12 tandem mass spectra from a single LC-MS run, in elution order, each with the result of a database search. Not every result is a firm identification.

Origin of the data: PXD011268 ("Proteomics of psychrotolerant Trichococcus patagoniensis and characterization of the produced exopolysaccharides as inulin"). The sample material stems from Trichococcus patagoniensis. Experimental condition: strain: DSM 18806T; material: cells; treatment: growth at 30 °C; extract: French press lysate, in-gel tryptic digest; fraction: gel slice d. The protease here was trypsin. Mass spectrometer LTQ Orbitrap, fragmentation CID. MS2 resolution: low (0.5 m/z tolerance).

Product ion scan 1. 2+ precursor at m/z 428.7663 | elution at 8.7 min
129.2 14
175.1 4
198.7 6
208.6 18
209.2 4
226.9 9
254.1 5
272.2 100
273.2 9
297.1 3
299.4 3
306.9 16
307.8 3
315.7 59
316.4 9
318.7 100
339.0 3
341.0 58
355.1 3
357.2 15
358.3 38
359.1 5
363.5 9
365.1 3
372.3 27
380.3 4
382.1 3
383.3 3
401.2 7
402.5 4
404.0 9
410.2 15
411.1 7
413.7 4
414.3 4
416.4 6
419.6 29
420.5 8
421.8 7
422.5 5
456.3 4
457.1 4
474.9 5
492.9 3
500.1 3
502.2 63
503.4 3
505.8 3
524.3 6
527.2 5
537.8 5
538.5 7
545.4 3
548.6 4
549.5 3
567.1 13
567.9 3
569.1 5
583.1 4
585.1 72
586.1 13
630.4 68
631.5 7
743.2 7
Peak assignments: {"175.1": "y1+", "272.2": "y2+", "401.2": "y3+", "502.2": "y4+", "630.4": "y5+", "315.7": "y5++", "372.3": "y6++", "456.3": "b4+", "254.1": "y2-H2O+", "383.3": "y3-H2O+", "209.2": "b2-H2O+", "419.6": "parent-H2O++", "503.4": "y4+ M+1", "631.5": "y5+ M+1"}
Top candidate: ILKTEPR - very high
Modifications: none; Elemental formula: C38H69N11O11; Protein's organism: Trichococcus patagoniensis; Neutral mass: 855.518 Da

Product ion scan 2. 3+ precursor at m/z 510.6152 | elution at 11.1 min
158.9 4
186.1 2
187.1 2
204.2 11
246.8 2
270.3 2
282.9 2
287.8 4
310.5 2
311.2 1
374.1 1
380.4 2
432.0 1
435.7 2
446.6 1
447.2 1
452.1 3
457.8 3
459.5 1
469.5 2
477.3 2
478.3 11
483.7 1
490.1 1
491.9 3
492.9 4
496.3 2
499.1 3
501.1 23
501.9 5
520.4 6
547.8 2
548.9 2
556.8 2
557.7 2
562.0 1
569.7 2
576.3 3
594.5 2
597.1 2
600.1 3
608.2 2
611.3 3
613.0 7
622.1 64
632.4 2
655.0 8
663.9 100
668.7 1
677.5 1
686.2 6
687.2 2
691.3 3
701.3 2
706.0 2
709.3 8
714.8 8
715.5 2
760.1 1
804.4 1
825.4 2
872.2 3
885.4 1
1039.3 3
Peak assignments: {"204.2": "y2+", "622.1": "y12++", "686.2": "y13++", "714.8": "y14++", "158.9": "b2+", "287.8": "b3+", "556.8": "b11++", "663.9": "b13++", "655.0": "b13-H2O++"}
Top candidate: TGEPTRVGSKVVDGK - high
Modifications: none; Elemental formula: C64H112N20O23; Protein's organism: Trichococcus patagoniensis; Neutral mass: 1528.824 Da

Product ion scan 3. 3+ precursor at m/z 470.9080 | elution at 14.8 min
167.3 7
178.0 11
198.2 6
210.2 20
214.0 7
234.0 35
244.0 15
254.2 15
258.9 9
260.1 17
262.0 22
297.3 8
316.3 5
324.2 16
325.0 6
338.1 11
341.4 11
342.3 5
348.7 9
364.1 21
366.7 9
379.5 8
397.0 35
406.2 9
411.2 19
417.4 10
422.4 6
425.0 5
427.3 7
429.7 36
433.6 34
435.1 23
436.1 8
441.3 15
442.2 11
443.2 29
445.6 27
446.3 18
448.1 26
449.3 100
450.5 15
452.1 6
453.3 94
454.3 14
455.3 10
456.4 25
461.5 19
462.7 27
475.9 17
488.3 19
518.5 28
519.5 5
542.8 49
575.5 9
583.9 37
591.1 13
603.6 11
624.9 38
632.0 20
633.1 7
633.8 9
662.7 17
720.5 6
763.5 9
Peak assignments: {"662.7": "y11++", "244.0": "b2+", "456.4": "b4+"}
Top candidate: SRLVSMTDM(ox)LNK - low or SRLVSM(ox)TDMLNK - very low
The peaks do not settle the modification site.
Protein's organism: Trichococcus patagoniensis; Neutral mass: 1409.702 Da

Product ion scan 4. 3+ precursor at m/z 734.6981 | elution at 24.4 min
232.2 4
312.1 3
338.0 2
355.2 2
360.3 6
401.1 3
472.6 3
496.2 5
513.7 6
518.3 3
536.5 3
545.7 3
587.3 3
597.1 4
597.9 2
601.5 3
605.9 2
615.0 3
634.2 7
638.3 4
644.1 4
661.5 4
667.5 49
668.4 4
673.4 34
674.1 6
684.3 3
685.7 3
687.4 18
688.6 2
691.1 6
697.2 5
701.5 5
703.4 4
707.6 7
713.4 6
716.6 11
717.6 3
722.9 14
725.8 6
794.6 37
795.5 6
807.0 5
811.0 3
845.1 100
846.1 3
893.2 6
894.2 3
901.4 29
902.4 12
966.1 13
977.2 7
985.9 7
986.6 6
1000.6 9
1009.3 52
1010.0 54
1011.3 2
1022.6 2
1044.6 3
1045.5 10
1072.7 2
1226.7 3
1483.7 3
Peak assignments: {"232.2": "y2+", "360.3": "y6++", "687.4": "y12++", "794.6": "y14++", "845.1": "y15++", "901.4": "y16++", "966.1": "y17++", "1009.3": "y18++", "673.4": "y18+++", "1045.5": "y19++", "401.1": "b4+", "1483.7": "b14+", "985.9": "b18++", "1000.6": "y18-H2O++", "667.5": "y18-H2O+++"}
Top candidate: LASELTDVSTIESHPKM(ox)DGR - very high
Modifications: oxidation on M17; Elemental formula: C91H152N26O35S; Protein's organism: Trichococcus patagoniensis; Neutral mass: 2201.072 Da

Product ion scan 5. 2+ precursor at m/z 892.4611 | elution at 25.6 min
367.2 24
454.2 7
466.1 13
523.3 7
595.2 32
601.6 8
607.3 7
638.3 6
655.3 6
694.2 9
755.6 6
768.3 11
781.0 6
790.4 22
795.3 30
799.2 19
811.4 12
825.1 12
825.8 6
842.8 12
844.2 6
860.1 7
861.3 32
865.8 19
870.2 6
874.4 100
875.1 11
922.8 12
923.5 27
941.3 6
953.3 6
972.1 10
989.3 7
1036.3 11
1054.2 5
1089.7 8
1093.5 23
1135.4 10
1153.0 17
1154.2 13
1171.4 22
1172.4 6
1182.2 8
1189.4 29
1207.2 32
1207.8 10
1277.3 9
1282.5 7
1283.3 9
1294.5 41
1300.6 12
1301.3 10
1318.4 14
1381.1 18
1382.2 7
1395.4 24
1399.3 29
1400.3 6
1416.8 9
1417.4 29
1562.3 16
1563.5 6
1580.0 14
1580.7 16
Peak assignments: {"367.2": "y3+", "466.1": "y4+", "595.2": "y5+", "694.2": "y6+", "795.3": "y7+", "923.5": "y8+", "1036.3": "y9+", "1093.5": "y10+", "1207.2": "y11+", "1294.5": "y12+", "1395.4": "y13+", "799.2": "y15++", "842.8": "y16++", "861.3": "b9+", "989.3": "b10+", "1189.4": "b12+", "1318.4": "b13+", "1417.4": "b14+", "1580.7": "b15+", "790.4": "y15-H2O++", "844.2": "b9-NH3+", "1171.4": "b12-H2O+", "1300.6": "b13-H2O+", "1301.3": "b13-NH3+"}
Top candidate: VSTTTSNGLQTVEVYGK - very high
Modifications: none; Elemental formula: C76H126N20O29; Protein's organism: Trichococcus patagoniensis; Neutral mass: 1782.908 Da

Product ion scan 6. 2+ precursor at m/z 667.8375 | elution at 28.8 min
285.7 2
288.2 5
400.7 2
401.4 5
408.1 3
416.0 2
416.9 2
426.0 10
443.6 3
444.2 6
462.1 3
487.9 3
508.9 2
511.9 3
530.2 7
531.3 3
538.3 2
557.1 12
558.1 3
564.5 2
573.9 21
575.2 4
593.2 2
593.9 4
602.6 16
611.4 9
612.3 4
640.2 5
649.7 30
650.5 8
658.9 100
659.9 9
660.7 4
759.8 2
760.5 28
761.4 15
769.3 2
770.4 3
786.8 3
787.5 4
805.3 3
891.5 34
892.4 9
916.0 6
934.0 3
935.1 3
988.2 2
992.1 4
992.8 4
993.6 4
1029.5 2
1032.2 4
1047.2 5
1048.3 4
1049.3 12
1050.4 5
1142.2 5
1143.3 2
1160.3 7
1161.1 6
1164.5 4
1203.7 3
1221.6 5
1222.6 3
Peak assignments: {"288.2": "y2+", "401.4": "y3+", "530.2": "y4+", "760.5": "y6+", "891.5": "y7+", "1049.3": "y9+", "1164.5": "y10+", "1221.6": "y11+", "611.4": "y11++", "444.2": "b5+", "805.3": "b8+", "573.9": "y10-H2O++", "426.0": "b5-H2O+", "557.1": "b6-H2O+", "1029.5": "b10-H2O+", "658.9": "parent-H2O++", "531.3": "y4+ M+1", "558.1": "b6-H2O+ M+1", "761.4": "y6+ M+1", "892.4": "y7+ M+1", "1050.4": "y9+ M+1", "1222.6": "y11+ M+1"}
Top candidate: IGDGTMTEEIIR - very high
Modifications: none; Elemental formula: C55H95N15O21S; Protein's organism: Trichococcus patagoniensis; Neutral mass: 1333.660 Da

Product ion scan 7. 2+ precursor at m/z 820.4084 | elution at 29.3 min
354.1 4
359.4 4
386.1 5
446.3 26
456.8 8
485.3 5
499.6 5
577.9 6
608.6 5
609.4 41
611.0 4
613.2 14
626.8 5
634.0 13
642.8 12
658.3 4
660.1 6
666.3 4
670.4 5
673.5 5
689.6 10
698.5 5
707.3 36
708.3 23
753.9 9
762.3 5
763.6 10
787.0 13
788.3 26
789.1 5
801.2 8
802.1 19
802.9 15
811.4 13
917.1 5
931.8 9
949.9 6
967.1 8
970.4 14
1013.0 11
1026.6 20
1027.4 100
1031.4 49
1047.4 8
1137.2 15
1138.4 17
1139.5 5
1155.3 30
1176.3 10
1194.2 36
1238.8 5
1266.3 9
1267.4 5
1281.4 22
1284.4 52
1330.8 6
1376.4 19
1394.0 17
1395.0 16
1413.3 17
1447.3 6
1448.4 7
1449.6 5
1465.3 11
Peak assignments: {"446.3": "y4+", "609.4": "y5+", "970.4": "y8+", "1027.4": "y9+", "1155.3": "y10+", "1284.4": "y11+", "642.8": "y11++", "1413.3": "y12+", "707.3": "y12++", "485.3": "b4+", "613.2": "b5+", "670.4": "b6+", "1031.4": "b9+", "1194.2": "b10+", "1281.4": "b11+", "1138.4": "y10-NH3+", "1176.3": "b10-H2O+", "1376.4": "b12-H2O+", "1448.4": "b13-NH3+", "811.4": "parent-H2O++", "1139.5": "y10-NH3+ M+1", "1449.6": "b13-NH3+ M+1"}
Top candidate: ILEEQGM(ox)DVYSLAR - very high
Modifications: oxidation on M7; Elemental formula: C70H114N18O25S; Protein's organism: Trichococcus patagoniensis; Neutral mass: 1638.802 Da

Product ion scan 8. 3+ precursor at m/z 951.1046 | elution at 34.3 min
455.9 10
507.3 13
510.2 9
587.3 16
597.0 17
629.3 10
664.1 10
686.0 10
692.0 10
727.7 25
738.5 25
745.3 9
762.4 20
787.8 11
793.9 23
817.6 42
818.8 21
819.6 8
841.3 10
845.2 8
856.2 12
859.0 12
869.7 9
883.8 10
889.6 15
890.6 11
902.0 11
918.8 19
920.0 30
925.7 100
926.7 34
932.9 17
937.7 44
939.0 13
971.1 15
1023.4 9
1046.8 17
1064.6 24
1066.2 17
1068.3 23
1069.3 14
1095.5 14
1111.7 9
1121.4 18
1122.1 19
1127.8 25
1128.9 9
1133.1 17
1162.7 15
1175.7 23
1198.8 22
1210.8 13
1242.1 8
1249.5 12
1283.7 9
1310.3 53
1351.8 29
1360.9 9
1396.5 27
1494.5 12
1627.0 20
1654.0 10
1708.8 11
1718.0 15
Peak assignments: {"510.2": "y4+", "686.0": "y13++", "793.9": "y15++", "1133.1": "y21++", "587.3": "b6+", "971.1": "b19++", "1310.3": "b25++", "1162.7": "b23-H2O++"}
Top candidate: AVEAESESVYSITDTAETGSNLSDYRG - high
Modifications: none; Elemental formula: C118H183N31O51; Protein's organism: Trichococcus patagoniensis; Neutral mass: 2850.292 Da

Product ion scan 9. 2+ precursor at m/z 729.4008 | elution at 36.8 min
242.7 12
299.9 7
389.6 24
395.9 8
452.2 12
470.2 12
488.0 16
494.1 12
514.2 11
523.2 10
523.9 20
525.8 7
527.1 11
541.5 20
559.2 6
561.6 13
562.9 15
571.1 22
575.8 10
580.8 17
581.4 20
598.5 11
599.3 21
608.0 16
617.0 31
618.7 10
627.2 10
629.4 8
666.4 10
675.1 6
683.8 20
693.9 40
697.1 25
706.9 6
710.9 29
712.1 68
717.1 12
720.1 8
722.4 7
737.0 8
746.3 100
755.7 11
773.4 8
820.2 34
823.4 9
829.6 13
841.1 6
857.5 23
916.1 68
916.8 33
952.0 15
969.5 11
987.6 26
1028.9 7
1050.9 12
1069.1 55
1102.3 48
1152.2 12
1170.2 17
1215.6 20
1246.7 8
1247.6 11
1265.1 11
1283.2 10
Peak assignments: {"488.0": "y4+", "617.0": "y5+", "746.3": "y6+", "916.1": "y8+", "494.1": "y9++", "1102.3": "y10+", "1215.6": "y11+", "608.0": "y11++", "242.7": "b2+", "712.1": "b7+", "1069.1": "b10+", "1170.2": "b11+", "1283.2": "b12+", "523.9": "b5-H2O+", "1152.2": "b11-H2O+", "720.1": "parent-H2O++"}
Top candidate: EIIDAGIEEVTIR - very high
Modifications: none; Elemental formula: C63H108N16O23; Protein's organism: Trichococcus patagoniensis; Neutral mass: 1456.787 Da

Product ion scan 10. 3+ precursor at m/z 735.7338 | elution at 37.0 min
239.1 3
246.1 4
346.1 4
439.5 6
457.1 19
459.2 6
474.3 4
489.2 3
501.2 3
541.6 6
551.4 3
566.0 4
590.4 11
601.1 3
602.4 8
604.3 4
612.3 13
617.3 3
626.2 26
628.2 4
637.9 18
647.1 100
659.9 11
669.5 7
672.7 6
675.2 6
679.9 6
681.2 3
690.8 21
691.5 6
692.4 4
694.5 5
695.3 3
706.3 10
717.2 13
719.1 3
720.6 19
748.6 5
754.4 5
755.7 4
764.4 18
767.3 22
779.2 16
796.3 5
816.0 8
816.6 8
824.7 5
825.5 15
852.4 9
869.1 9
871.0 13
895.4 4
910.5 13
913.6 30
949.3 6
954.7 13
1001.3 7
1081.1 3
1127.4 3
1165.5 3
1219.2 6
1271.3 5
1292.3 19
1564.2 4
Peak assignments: {"246.1": "y2+", "816.6": "y8+", "913.6": "y9+", "626.2": "y12++", "690.8": "y13++", "764.4": "y14++", "825.5": "b7+", "954.7": "b8+", "590.4": "b10++", "647.1": "b11++", "637.9": "b11-H2O++", "779.2": "b14-H2O++"}
Top candidate: TNHIVLFEPQIPANTGNIAR - high
Modifications: none; Elemental formula: C98H157N29O29; Protein's organism: Trichococcus patagoniensis; Neutral mass: 2204.180 Da

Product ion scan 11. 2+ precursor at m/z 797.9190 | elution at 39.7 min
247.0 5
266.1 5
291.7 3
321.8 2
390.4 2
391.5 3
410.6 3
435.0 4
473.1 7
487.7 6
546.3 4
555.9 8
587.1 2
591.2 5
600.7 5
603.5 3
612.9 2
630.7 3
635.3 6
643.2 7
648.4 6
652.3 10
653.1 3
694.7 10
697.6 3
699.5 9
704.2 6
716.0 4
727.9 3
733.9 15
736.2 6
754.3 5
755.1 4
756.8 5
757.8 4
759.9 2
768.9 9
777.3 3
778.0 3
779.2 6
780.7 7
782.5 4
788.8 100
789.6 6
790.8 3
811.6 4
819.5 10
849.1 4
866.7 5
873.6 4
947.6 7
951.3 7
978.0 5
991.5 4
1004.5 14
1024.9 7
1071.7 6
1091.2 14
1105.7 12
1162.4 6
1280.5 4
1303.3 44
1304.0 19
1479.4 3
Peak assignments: {"600.7": "y6+", "947.6": "y9+", "1004.5": "y10+", "1105.7": "y11+", "1303.3": "y13+", "652.3": "y13++", "733.9": "y14++", "591.2": "b5+", "648.4": "b6+", "866.7": "b8+", "782.5": "y8-H2O+", "788.8": "parent-H2O++"}
Top candidate: QYPTTGFAEIALAGR - very high
Modifications: none; Elemental formula: C72H111N19O22; Protein's organism: Trichococcus patagoniensis; Neutral mass: 1593.823 Da

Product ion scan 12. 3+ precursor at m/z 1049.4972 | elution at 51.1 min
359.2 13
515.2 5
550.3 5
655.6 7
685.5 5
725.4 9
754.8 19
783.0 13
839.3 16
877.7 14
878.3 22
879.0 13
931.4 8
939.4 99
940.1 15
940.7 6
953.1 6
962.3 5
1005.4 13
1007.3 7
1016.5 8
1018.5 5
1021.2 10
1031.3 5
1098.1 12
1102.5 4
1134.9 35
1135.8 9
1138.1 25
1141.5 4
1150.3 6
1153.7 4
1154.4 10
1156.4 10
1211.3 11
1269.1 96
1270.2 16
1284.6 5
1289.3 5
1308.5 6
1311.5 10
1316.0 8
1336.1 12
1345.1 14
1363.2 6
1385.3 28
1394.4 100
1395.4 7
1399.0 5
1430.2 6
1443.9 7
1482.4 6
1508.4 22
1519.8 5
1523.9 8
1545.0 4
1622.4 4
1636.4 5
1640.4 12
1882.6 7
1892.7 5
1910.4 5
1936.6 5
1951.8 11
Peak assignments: {"359.2": "y3+", "515.2": "y5+", "725.4": "y7+", "839.3": "y8+", "1311.5": "y12+", "754.8": "y14++", "939.4": "y18++", "1005.4": "y19++", "1134.9": "y21++", "878.3": "b7+", "1138.1": "b9+", "1269.1": "b10+", "1098.1": "b19++", "1154.4": "b20++", "1211.3": "b21++", "1345.1": "b24++", "1394.4": "b25++", "1336.1": "b24-H2O++", "1508.4": "y27-H2O++ or y27-NH3++", "1270.2": "b10+ M+1"}
Top candidate: IM(ox)PEEDM(ox)PYMPDGTPVDIMLNPLGVPSR - high
Modifications: oxidation on M2 and oxidation on M7; Elemental formula: C136H216N32O45S4; Protein's organism: Trichococcus patagoniensis; Neutral mass: 3145.470 Da